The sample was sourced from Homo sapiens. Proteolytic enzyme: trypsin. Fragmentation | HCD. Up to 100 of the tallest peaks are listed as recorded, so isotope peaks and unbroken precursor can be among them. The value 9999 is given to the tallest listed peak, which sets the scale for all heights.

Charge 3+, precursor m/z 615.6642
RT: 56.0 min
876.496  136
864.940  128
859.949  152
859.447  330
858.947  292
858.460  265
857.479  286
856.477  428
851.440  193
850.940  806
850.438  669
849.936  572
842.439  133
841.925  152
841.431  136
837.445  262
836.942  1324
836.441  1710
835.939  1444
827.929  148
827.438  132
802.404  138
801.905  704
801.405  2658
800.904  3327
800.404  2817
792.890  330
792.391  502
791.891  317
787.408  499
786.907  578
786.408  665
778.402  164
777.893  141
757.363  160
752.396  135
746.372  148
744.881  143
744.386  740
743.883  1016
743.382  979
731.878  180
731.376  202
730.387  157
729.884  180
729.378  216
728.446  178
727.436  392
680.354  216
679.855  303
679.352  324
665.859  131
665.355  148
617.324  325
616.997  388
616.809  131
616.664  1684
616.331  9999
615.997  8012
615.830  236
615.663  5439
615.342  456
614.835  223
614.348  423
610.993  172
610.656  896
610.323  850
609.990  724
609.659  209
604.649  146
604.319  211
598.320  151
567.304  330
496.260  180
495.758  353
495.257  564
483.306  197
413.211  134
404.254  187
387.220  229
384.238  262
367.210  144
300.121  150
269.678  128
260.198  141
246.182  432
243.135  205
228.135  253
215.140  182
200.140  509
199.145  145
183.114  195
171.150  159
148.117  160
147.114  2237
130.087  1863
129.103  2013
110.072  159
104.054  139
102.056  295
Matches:
1. NLRVMLESEREQNVK, 0.99
Modifications: none
Molecular formula: C76H133N25O26S
Matched intensity: 80%
Bonds covered: 11 of 14
Protein: Transport and Golgi organization protein 1 homolog (MIA3, Q5JRA6)
Location: 1285-1299
Taxon: Homo sapiens
Fragment assignments:
- 616.331: p(3+) 13C2
- 615.997: p(3+) 13C
- 615.663: p(3+)
- 800.904: b13(2+) 13C
- 800.404: b13(2+)
- 801.405: b13(2+) 13C2
- 147.114: y1
- 129.103: y1-H2O
- 130.087: y1-NH3
- 616.664: p(3+) 13C3
- 743.883: b12(2+) 13C
- 743.382: b12(2+)
- 610.656: p-NH3(3+) 13C2
- 610.323: p-NH3(3+) 13C
- 850.940: b14(2+) 13C2
- 744.386: b12(2+) 13C2
- 609.990: p-NH3(3+)
- 801.905: b13(2+) 13C3
- 850.438: b14(2+) 13C
- 849.936: b14(2+)
- 495.257: y8(2+)
- 200.140: a2
- 792.391: b13-NH3(2+) 13C
- 246.182: y2
- 856.477: b7
- 727.436: b6
- 495.758: y8(2+) 13C
- 792.890: b13-NH3(2+) 13C2
- 617.324: y5
- 679.352: b11(2+)
- 791.891: b13-NH3(2+)
- 679.855: b11(2+) 13C
- 102.056: Imm-E
- 857.479: b7 13C
- 384.238: b3
- 228.135: b2
- 387.220: y6(2+)
- 680.354: b11(2+) 13C2
- 609.659: p-H2O(3+)
- 243.135: internal LE
- 731.376: y12(2+)
- 483.306: b4
- 851.440: b14(2+) 13C3
- 215.140: internal LE-CO
- 496.260: y8(2+) 13C2
- 731.878: y12(2+) 13C
- 728.446: b6 13C
- 610.993: p-NH3(3+) 13C3
- 148.117: y1 13C
- 841.925: b14-NH3(2+) 13C
- 367.210: b3-NH3
- 744.881: b12(2+) 13C3
- 104.054: Imm-M
- 841.431: b14-NH3(2+)